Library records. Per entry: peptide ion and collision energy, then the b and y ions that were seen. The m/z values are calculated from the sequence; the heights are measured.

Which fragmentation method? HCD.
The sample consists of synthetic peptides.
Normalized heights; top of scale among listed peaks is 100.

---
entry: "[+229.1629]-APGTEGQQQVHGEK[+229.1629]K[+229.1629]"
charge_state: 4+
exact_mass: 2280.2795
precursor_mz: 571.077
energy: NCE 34
ms2:
  301.207: 15  # b1+
  352.890: 24  # y5+++
  367.270: 2  # y2++
  376.276: 5  # y1+
  385.913: 5  # y6+++
  428.599: 3  # y7+++
  431.792: 5  # y3++
  455.282: 5  # b3+
  460.302: 47  # y4++
  471.286: 4  # y8+++
  528.832: 100  # y5++
  532.979: 11  # y10+++
  556.329: 13  # b4+
  578.366: 53  # y6++
  642.395: 27  # y7++
  661.034: 25  # y14+++
  681.852: 7  # b11++
  685.372: 27  # b5+
  706.425: 19  # y8++
  742.393: 11  # b6+
  798.965: 4  # y10++
  870.452: 16  # b7+
  998.510: 5  # b8+
  1225.637: 4  # b10+

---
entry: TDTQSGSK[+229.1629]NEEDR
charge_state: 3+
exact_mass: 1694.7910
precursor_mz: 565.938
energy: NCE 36
ms2:
  175.119: 20  # y1+
  217.082: 33  # b2+
  290.146: 11  # y2+
  318.130: 4  # b3+
  419.188: 7  # y3+
  510.270: 5  # y6++
  548.231: 4  # y4+
  553.786: 10  # y7++
  582.296: 43  # y8++
  625.812: 100  # y9++
  662.274: 6  # y5+
  689.842: 26  # y10++
  740.365: 36  # y11++
  797.879: 10  # y12++

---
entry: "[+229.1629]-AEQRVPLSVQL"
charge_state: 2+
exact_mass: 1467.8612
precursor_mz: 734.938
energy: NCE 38
ms2:
  132.102: 26  # y1+
  260.160: 28  # y2+
  301.207: 28  # b1+
  359.229: 4  # y3+
  407.243: 15  # b5++
  430.250: 44  # b2+
  455.769: 11  # b6++
  512.311: 29  # b7++
  555.827: 90  # b8++
  558.308: 12  # b3+
  559.345: 11  # y5+
  605.361: 53  # b9++
  656.398: 22  # y6+
  669.391: 100  # b10++
  714.410: 20  # b4+
  755.466: 3  # y7+
  813.478: 9  # b5+
  910.531: 2  # b6+
  911.567: 5  # y8+
  1023.615: 6  # b7+
  1039.626: 21  # y9+
  1110.647: 13  # b8+
  1168.668: 9  # y10+
  1209.715: 9  # b9+

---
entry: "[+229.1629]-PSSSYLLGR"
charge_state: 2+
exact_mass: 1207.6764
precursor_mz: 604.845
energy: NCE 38
ms2:
  175.119: 100  # y1+
  232.140: 24  # y2+
  327.223: 2  # b1+
  345.224: 14  # y3+
  414.255: 14  # b2+
  458.309: 9  # y4+
  501.287: 12  # b3+
  588.319: 42  # b4+
  621.372: 8  # y5+
  708.404: 10  # y6+
  751.382: 79  # b5+
  795.436: 11  # y7+
  864.466: 60  # b6+
  882.468: 16  # y8+
  977.551: 16  # b7+
  1034.572: 22  # b8+

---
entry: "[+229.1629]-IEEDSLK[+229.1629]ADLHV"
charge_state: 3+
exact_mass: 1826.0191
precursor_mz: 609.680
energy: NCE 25
ms2:
  255.145: 21  # y2+
  368.229: 27  # y3+
  556.337: 15  # y8++
  637.374: 6  # b7++
  672.892: 3  # b8++
  716.366: 12  # b4+
  730.406: 100  # b9++
  786.948: 73  # b10++

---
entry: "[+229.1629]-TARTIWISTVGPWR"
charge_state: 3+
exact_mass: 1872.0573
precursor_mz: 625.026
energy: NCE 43
ms2:
  175.119: 100  # y1+
  279.682: 18  # b3++
  330.206: 13  # b4++
  331.218: 22  # b1+
  361.198: 4  # y2+
  386.748: 11  # b5++
  402.255: 9  # b2+
  458.251: 8  # y3+
  479.787: 18  # b6++
  515.273: 30  # y4+
  536.329: 12  # b7++
  558.356: 15  # b3+
  579.845: 18  # b8++
  614.341: 12  # y5+
  630.369: 31  # b9++
  659.404: 4  # b4+
  679.903: 3  # b10++
  708.414: 23  # b11++
  715.389: 14  # y6+
  772.488: 5  # b5+
  802.421: 38  # y7+
  849.980: 5  # b13++
  915.505: 19  # y8+
  958.567: 5  # b6+
  1101.584: 13  # y9+
  1214.668: 4  # y10+
  1259.731: 4  # b9+

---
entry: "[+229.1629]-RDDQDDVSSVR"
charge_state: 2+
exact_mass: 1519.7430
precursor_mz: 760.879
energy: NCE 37
ms2:
  175.119: 89  # y1+
  386.271: 14  # b1+
  487.722: 21  # b6++
  501.298: 12  # b2+
  547.320: 100  # y5+
  580.773: 22  # b8++
  616.325: 51  # b3+
  662.347: 48  # y6+
  859.411: 37  # b5+
  905.432: 34  # y8+
  974.438: 55  # b6+
  1020.459: 23  # y9+
  1135.486: 16  # y10+